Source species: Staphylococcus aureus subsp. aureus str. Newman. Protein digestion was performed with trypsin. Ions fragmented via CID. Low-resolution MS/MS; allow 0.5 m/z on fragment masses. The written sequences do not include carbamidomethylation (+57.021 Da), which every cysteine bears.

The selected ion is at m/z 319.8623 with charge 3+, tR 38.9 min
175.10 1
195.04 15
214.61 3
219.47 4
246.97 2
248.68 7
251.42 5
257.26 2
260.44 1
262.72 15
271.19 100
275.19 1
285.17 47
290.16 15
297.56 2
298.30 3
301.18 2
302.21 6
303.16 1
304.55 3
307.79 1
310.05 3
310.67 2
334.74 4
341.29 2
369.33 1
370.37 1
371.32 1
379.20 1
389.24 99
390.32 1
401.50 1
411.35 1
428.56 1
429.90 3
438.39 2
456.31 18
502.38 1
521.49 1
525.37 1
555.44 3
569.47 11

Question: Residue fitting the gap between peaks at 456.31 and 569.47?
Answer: It works out to 113.16, which fits leucine or isoleucine (L/I) (residue mass 113.08).

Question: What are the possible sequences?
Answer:
1. VKDIIVDR (prob. 99%)

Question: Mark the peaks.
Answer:
195.04 → y3^2+
285.17 → b5^2+
290.16 → y2
334.74 → b6^2+
389.24 → y3
390.32 → y3 13C
429.90 → y7^2+
456.31 → b4
569.47 → b5

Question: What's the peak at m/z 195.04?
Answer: Ion: y3^2+. m/z: 195.04. Corresponds to the last 3 residues (VDR), charge 2+.